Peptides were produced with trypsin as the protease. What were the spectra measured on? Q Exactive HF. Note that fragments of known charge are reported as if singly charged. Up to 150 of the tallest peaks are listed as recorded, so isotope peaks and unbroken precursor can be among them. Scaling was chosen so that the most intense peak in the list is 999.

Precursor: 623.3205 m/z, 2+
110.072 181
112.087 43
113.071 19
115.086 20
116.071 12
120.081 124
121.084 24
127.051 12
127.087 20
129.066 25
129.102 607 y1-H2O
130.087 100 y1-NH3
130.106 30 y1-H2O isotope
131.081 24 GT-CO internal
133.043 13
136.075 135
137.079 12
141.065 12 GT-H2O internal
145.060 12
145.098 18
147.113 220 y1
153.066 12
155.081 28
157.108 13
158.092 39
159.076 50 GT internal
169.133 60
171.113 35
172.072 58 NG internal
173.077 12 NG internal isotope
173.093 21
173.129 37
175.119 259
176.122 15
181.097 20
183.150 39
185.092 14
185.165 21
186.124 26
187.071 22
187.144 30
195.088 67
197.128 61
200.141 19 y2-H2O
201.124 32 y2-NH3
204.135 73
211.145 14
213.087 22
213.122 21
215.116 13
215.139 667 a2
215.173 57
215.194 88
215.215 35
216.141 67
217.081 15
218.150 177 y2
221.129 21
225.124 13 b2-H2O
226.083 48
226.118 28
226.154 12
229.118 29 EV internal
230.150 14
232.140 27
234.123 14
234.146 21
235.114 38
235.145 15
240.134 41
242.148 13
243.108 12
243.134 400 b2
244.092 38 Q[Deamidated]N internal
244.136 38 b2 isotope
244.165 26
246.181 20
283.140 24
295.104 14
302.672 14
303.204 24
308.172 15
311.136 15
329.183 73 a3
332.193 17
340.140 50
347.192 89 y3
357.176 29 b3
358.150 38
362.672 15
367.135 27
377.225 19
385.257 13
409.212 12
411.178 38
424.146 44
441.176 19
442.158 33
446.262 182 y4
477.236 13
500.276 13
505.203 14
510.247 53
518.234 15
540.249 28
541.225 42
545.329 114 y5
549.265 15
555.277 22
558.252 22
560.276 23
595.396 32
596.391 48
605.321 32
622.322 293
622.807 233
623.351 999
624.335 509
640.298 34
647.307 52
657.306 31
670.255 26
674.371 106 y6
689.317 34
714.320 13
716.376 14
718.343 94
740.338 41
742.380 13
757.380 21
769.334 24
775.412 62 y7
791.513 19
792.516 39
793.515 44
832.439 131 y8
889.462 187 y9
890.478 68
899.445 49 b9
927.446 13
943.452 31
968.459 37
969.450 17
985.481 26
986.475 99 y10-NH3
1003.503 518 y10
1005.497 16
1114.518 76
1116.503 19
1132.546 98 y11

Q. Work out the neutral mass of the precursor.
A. Mass (neutral) 1244.626 Da, computed as (m/z − 1.00728) × 2.

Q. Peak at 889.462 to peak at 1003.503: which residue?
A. Gap of 114.041 observed, consistent with residue mass 114.043 for asparagine (N).

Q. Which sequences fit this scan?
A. {"IQ[Deamidated]NGGTEVVEAK": "99%"}

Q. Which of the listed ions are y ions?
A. y1, y2, y3, y4, y5, y6, y7, y8, y9, y10 and y11.

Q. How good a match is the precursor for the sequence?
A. The calculated m/z comes out at 623.3197, for an error of +1.3 ppm.

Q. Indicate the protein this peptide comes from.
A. Malate dehydrogenase (LOC100832576, I1IG62), residues 253 to 264 (other genes whose proteins hold it: 1).

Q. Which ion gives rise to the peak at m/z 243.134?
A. m/z 243.134 represents b2, namely the first 2 residues (IQ), charge 1+.